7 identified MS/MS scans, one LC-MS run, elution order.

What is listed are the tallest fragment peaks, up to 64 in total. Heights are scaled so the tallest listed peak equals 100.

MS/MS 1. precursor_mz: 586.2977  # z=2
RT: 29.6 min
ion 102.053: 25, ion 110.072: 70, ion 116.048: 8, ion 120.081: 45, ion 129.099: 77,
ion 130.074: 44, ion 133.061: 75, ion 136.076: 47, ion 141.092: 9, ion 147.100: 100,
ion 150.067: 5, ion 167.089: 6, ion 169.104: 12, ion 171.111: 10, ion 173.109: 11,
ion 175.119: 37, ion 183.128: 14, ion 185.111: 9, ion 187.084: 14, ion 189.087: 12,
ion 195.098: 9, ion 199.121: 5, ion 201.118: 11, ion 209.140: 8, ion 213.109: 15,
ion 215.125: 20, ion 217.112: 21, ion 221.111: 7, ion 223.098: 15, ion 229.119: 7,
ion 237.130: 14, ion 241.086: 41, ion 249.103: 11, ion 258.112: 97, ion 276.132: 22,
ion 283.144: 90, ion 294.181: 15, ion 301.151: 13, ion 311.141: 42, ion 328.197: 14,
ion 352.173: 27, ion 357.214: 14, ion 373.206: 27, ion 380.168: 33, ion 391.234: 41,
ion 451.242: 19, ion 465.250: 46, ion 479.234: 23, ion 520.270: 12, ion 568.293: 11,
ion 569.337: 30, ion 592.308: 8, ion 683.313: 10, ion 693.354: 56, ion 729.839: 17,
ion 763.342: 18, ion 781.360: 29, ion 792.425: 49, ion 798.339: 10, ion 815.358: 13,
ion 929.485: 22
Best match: GGQHVTNSPFK, 99%
Interpreted peaks: 110.072 = imm(H), 693.354 = y6, 792.425 = y7, 465.250 = y8++, 120.081 = imm(F), 391.234 = y3, 380.168 = b4, 781.360 = b8, 352.173 = a4, 479.234 = b5, 929.485 = y8, 451.242 = a5, 763.342 = b8-H2O, 294.181 = y2, 520.270 = y9-H2O++, 592.308 = y5

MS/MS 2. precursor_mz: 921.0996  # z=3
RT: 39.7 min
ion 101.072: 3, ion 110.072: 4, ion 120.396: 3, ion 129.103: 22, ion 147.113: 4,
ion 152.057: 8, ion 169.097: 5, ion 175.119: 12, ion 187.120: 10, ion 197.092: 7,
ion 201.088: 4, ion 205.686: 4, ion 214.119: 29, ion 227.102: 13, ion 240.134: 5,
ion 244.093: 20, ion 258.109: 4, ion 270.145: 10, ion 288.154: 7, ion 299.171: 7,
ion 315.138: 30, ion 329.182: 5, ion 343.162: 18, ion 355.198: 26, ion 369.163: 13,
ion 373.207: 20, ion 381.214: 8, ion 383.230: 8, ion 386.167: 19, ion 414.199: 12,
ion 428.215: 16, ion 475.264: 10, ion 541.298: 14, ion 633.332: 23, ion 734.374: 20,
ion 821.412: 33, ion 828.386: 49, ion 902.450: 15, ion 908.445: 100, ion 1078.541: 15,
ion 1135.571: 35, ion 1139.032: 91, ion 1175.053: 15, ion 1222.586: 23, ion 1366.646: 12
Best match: VNEAAPEKPQDESGSSGGISSTSASVNR, 99%
Interpreted peaks: 908.445 = y9, 1139.032 = y23++, 1135.571 = y12, 821.412 = y8, 214.119 = b2, 355.198 = internal-PEK, 633.332 = y6, 244.093 = internal-NE, 734.374 = y7, 386.167 = internal-NEAA, 343.162 = b3, 1078.541 = y11, 227.102 = internal-PE, 175.119 = y1, 414.199 = b4, 1366.646 = y15, 475.264 = y4, 270.145 = internal-ISS-H2O, 197.092 = b2-NH3, 288.154 = internal-ISS, 240.134 = internal-AAP, 169.097 = internal-AP, 201.088 = internal-EA, 101.072 = imm(Q)

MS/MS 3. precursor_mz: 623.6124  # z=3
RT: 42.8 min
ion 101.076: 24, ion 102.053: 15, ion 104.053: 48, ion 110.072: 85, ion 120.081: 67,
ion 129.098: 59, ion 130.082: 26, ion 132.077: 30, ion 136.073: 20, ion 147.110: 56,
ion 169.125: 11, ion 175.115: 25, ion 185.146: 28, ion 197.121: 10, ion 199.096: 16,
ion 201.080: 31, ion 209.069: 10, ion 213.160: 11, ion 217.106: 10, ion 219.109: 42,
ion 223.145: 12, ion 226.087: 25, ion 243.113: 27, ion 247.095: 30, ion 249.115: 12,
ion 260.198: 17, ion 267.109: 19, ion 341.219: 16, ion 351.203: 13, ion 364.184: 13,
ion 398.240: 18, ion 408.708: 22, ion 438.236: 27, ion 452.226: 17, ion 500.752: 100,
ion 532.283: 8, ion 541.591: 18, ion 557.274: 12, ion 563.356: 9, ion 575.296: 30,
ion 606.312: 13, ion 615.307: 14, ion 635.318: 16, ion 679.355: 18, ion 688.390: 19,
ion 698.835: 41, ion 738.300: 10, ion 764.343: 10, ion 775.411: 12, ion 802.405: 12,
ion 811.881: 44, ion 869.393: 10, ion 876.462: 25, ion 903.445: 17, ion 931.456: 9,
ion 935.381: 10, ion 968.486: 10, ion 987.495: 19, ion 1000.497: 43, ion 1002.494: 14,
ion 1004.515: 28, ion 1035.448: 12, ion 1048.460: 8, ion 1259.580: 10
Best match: MDPEHEQAENIHSGFK, 99%
Interpreted peaks: 110.072 = imm(H), 120.081 = imm(F), 147.110 = y1, 104.053 = imm(M), 811.881 = y14++, 698.835 = y12++, 575.296 = y5, 438.236 = y4, 688.390 = y6, 541.591 = y14+++, 452.226 = internal-NIHS, 1002.494 = y9, 351.203 = y3, 802.405 = y7, 557.274 = y5-H2O, 869.393 = y15++, 1259.580 = y11, 931.456 = y8

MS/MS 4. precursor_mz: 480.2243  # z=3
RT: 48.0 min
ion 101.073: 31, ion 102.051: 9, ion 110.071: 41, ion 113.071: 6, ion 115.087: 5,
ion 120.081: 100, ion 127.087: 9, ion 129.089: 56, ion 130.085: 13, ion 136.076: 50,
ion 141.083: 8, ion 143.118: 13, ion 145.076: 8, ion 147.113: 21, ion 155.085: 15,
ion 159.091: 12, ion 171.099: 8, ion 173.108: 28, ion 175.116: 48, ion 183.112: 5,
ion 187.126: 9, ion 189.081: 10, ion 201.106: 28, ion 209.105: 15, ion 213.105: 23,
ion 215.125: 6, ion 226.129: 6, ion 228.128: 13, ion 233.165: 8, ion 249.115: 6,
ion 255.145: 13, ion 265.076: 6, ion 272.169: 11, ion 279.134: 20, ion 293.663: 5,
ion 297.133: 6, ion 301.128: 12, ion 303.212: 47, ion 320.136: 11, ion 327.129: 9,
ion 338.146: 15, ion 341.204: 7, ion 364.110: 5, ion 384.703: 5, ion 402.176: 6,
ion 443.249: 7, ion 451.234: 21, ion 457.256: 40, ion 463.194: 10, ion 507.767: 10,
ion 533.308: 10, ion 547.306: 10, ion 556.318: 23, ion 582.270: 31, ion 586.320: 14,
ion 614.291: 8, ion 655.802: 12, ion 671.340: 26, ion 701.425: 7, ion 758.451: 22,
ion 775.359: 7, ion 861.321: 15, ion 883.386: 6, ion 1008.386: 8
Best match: GAFC[+45.9877]EVRPDDKR, 99%
Interpreted peaks: 120.081 = imm(F), 175.116 = y1, 303.212 = y2, 101.073 = a2, 582.270 = y9++, 655.802 = y10++, 507.767 = y8++, 443.249 = y7++, 384.703 = y6-H2O++

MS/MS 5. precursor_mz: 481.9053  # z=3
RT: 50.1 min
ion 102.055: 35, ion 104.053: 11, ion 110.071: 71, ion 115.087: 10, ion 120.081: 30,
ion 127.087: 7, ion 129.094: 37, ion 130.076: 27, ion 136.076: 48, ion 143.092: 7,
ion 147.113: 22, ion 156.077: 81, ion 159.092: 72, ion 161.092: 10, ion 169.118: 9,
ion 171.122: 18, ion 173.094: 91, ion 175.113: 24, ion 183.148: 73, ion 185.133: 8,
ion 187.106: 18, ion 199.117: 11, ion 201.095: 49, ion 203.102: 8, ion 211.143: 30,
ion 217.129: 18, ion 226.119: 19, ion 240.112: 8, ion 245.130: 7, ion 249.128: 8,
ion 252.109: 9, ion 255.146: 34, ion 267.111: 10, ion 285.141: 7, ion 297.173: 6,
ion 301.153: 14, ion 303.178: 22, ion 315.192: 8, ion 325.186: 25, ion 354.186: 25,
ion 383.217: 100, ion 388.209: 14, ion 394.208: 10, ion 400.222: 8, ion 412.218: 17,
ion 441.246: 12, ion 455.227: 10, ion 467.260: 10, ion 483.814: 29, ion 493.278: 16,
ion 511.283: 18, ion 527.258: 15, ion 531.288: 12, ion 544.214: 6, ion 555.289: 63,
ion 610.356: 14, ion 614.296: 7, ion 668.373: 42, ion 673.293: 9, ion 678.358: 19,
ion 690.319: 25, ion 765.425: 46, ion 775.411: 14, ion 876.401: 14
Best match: TPQQLWYNHEK, 99%
Interpreted peaks: 159.092 = imm(W), 110.071 = imm(H), 136.076 = imm(Y), 102.055 = imm(E), 690.319 = y5, 147.113 = y1, 527.258 = y4, 876.401 = y6, 455.227 = b4, 673.293 = y5-NH3, 614.296 = y9-H2O++

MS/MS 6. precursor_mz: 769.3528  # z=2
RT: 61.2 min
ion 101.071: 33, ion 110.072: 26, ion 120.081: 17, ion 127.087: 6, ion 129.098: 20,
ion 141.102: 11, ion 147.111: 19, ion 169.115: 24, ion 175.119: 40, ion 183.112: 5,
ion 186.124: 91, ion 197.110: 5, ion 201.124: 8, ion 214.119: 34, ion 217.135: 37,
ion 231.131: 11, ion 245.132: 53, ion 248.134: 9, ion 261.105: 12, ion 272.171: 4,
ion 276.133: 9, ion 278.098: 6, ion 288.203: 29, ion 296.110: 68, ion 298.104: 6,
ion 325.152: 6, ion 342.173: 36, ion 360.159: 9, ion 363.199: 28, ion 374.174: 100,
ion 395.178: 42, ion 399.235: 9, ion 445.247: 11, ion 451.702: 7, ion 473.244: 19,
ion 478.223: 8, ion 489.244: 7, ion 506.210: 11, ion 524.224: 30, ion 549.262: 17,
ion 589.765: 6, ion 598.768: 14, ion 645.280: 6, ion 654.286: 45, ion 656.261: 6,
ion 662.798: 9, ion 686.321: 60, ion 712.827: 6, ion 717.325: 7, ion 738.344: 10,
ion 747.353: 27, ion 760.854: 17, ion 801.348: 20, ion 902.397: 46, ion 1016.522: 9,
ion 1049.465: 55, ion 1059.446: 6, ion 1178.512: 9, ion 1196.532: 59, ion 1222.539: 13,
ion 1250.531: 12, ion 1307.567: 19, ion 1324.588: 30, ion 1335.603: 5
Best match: NVQFFTDHADTSR, 99%
Interpreted peaks: 186.124 = a2, 686.321 = y6, 1196.532 = y10, 1049.465 = y9, 902.397 = y8, 654.286 = y11-NH3++, 175.119 = y1, 342.173 = b3, 214.119 = b2, 101.071 = imm(Q), 1324.588 = y11, 363.199 = y3, 110.072 = imm(H), 801.348 = y7, 1307.567 = y11-NH3, 549.262 = y5, 120.081 = imm(F), 598.768 = y10++, 662.798 = y11++, 1178.512 = y10-H2O, 276.133 = internal-QF, 478.223 = y4, 489.244 = b4, 451.702 = y8++, 325.152 = b3-NH3, 589.765 = y10-H2O++

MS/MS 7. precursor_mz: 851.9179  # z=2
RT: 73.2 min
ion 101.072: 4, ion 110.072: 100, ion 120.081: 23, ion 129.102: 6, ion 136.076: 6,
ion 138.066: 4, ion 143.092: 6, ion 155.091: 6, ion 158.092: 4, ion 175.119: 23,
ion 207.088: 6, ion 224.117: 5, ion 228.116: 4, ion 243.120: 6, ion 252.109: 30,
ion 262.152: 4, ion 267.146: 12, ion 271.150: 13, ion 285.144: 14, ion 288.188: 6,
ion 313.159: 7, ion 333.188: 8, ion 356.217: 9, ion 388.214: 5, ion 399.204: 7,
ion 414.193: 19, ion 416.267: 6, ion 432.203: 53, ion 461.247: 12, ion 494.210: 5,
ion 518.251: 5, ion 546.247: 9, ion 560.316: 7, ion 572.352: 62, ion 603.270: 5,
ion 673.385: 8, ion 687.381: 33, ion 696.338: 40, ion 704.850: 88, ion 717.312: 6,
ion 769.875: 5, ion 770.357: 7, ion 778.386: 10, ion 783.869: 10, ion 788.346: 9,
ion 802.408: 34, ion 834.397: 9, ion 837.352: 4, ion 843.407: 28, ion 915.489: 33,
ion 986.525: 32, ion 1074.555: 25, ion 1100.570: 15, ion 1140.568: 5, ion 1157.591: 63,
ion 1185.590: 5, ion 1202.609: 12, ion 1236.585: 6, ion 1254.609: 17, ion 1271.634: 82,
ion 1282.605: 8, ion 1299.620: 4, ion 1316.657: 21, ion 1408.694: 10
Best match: FFHNGNAIDDGVQIR, 99%
Interpreted peaks: 110.072 = imm(H), 704.850 = y13++, 1271.634 = y12, 1157.591 = y11, 572.352 = y5, 432.203 = b3, 696.338 = y13-NH3++, 802.408 = y7, 915.489 = y8, 687.381 = y6, 986.525 = y9, 252.109 = internal-HN, 843.407 = precursor-NH3++, 120.081 = imm(F), 175.119 = y1, 414.193 = b3-H2O, 1254.609 = y12-NH3, 1100.570 = y10, 778.386 = y14++, 1408.694 = y13, 546.247 = b4, 788.346 = b7, 717.312 = b6, 603.270 = b5, 1140.568 = y11-NH3, 769.875 = y14-NH3++, 518.251 = a4, 101.072 = imm(Q), 158.092 = y1-NH3
Looks chimeric with: AAAGLNQSANELVQASR (2+, m/z 850.44): 262.152 = y2, 333.188 = y3, 461.247 = y4, 560.316 = y5, 1074.555 = y10, 1202.609 = y11, 1316.657 = y12

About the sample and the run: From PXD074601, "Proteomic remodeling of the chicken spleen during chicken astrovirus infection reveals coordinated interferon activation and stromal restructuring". Sample from Gallus gallus. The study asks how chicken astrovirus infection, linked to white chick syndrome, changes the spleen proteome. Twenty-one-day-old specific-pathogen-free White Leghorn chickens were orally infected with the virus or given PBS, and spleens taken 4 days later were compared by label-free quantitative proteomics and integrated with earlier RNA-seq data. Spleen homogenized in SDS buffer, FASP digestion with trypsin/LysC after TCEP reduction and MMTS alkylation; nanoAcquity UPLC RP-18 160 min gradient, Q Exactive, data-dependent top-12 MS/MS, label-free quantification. Peptides were produced with trypsin as the protease. The peptides were measured on Q Exactive.